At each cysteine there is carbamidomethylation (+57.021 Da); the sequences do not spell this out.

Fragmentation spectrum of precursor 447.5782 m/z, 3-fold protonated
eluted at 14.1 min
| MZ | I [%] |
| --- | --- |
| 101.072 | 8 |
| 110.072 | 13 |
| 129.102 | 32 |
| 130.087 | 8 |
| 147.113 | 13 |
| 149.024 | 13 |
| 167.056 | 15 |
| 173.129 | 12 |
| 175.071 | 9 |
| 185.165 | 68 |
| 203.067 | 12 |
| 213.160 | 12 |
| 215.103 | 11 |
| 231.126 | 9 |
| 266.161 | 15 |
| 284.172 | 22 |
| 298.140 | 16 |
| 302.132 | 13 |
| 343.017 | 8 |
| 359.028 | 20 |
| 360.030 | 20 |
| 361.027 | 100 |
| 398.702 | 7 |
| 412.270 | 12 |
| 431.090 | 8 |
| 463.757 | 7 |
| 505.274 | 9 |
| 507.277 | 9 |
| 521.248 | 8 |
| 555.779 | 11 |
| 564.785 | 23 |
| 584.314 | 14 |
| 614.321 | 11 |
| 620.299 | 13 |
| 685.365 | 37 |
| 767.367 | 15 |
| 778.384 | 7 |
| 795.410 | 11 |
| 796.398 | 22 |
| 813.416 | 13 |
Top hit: IVDSLQTGDKHK, probability 0.99
Mods: none | Theoretical neutral mass: 1339.7096 Da | Bonds covered: 10 of 11 | From protein: Thioredoxin domain-containing protein (BJF96_g930, A0A2J8EDF3) | Position in protein: 166-177 | Taxon: Verticillium dahliae
Ions assigned: 101.072 [immonium Q] | 110.072 [immonium H] | 129.102 [y1-H2O] | 130.087 [y1-NH3] | 147.113 [y1] | 175.071 [internal-DS-CO] | 185.165 [a2] | 203.067 [internal-DS] | 213.160 [b2] | 215.103 [internal-VD] | 266.161 [y2-H2O] | 284.172 [y2] | 398.702 [y7-NH3++] | 412.270 [y3] | 463.757 [y8++] | 507.277 [y9++] | 555.779 [y10-H2O++] | 564.785 [y10++] | 584.314 [y5] | 614.321 [y11++] | 685.365 [y6] | 795.410 [y7-H2O] | 796.398 [y7-NH3] | 813.416 [y7]

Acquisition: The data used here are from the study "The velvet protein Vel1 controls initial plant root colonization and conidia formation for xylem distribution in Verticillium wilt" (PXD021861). Taxon: Verticillium dahliae JR2. The digestion used trypsin. Run on Q Exactive HF, fragmented with HCD.